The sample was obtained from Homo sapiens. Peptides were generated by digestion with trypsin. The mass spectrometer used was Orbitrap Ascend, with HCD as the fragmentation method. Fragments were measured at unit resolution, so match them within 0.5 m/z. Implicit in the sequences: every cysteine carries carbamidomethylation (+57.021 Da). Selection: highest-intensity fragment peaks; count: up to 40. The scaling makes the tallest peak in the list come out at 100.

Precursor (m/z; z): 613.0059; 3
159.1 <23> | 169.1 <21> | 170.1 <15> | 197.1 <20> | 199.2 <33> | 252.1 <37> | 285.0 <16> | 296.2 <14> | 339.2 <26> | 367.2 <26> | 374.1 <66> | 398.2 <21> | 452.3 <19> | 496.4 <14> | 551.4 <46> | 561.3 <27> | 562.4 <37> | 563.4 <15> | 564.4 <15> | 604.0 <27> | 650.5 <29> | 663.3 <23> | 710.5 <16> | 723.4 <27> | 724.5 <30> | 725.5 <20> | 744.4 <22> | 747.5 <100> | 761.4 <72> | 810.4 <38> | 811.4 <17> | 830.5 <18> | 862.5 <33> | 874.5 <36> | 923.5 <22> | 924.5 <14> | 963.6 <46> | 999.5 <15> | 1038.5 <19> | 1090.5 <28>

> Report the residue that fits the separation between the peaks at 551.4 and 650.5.
A gap of 99.1 fits valine (V), residue mass 99.1.

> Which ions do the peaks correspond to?
252.1: y2
339.2: y3
452.3: y4
551.4: y5
650.5: y6
747.5: y7
862.5: y8
963.6: y9
761.4: b6
874.5: b7
1090.5: b9
744.4: b6-NH3

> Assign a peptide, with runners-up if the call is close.
K[Label:13C(6)15N(2)]YEQGFITDPVVLSPK[Label:13C(6)15N(2)], 99%

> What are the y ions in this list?
y2, y3, y4, y5, y6, y7, y8 and y9.

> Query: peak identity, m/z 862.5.
You are looking at y8 at m/z 862.5, which corresponds to the last 8 residues (DPVVLSPK), charge 1+.

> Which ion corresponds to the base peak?
At m/z 747.5: y7, corresponding to the last 7 residues (PVVLSPK), charge 1+.